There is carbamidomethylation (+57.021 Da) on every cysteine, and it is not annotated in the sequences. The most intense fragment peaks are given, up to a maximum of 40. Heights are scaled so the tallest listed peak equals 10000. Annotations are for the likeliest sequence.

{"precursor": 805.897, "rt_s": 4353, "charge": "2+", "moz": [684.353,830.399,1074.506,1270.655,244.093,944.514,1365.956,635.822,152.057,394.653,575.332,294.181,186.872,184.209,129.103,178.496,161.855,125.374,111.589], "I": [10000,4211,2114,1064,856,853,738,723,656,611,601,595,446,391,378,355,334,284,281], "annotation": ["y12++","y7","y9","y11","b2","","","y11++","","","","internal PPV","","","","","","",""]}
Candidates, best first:
1. ENPPVMLPAQETER: high, 90%
Modifications: none
Chemical formula: C68H111N19O24S
Monoisotopic mass: 1609.7770 Da
Share of listed intensity explained: 77%
Bond coverage: 4 of 13
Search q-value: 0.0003
From protein: Chaperone Ric-8A (Ric8a, Q3TIR3)
Order not fixed by the main ion series: E1-N2, P4-V5, M6-L7, P8-R14

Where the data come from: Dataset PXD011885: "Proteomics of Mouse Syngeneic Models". The sample derives from Mus musculus. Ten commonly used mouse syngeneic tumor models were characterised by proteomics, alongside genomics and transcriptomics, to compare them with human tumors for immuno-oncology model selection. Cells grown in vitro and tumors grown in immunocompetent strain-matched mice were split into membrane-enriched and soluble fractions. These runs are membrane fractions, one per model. Sample details: strain: CT26; tumor type: colorectal cancer; extract: membrane-enriched fraction. Digestion: trypsin. Note that the data were acquired on Q Exactive with HCD fragmentation.